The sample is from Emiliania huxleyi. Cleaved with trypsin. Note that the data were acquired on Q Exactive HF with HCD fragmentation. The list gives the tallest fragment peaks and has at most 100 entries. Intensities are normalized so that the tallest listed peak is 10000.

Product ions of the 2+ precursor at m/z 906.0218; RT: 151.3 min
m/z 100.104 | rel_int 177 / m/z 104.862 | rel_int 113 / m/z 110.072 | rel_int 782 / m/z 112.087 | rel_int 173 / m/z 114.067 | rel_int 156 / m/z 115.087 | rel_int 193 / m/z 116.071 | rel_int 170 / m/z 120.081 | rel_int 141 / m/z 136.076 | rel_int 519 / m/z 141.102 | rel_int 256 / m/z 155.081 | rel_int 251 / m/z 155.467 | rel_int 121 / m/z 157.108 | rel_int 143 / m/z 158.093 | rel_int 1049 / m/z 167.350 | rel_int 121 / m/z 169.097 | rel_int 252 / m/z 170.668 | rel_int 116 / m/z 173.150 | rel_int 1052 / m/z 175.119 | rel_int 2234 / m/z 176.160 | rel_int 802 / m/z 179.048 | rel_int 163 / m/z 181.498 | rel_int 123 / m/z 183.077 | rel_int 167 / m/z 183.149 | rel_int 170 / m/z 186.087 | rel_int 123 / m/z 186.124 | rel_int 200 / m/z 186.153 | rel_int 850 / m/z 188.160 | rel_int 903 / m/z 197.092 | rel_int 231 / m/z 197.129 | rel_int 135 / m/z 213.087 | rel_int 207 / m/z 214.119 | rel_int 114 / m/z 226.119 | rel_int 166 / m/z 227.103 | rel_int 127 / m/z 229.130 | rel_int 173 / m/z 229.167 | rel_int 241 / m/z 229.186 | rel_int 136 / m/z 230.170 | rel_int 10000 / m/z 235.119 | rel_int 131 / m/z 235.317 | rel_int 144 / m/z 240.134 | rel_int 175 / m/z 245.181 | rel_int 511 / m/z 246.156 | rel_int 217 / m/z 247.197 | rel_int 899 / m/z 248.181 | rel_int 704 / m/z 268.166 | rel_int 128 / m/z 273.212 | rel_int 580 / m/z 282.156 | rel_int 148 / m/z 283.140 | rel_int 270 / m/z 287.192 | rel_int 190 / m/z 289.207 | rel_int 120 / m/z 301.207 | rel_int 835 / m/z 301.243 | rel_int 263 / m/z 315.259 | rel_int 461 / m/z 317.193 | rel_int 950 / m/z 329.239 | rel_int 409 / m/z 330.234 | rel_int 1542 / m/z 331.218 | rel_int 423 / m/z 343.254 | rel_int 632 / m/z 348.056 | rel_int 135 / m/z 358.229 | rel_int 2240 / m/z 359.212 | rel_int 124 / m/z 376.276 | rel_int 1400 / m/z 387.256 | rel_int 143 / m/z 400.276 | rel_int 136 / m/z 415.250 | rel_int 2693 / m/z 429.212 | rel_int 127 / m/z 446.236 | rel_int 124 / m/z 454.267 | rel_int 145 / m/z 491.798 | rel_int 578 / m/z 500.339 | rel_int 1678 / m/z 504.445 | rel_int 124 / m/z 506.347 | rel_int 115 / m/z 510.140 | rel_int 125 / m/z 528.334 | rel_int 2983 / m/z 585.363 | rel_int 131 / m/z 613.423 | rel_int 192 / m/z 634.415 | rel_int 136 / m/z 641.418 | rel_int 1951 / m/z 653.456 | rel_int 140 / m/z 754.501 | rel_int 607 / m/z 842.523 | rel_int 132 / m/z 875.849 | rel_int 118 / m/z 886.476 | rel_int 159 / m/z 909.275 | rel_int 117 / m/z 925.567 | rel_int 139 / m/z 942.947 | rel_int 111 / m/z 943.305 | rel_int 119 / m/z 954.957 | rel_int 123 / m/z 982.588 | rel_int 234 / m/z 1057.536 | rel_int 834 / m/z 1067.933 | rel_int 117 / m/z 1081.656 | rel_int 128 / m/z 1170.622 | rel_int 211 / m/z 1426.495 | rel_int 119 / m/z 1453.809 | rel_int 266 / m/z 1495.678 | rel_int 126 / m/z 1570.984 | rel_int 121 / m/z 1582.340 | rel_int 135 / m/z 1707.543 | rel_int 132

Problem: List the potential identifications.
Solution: [+229.1629]-QGLLLGNGVANVEAAR - 99%

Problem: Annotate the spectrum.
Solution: tag ion 230.170; b3+ 528.334; b2+ 415.250; b1+ 358.229; y1+ 175.119; b4+ 641.418; a3+ 500.339; a1+ 330.234; y1-NH3+ 158.093; y3+ 317.193; y11+ 1057.536; b5+ 754.501; y15+ 1453.809; b8+ 982.588; y2+ 246.156; y12+ 1170.622; a4+ 613.423; imm(R-NH3) 112.087; y2-NH3+ 229.130; y9+ 886.476; y1-H2O+ 157.108; a2+ 387.256; b7+ 925.567; b9+ 1081.656; y4-NH3+ 429.212; y4+ 446.236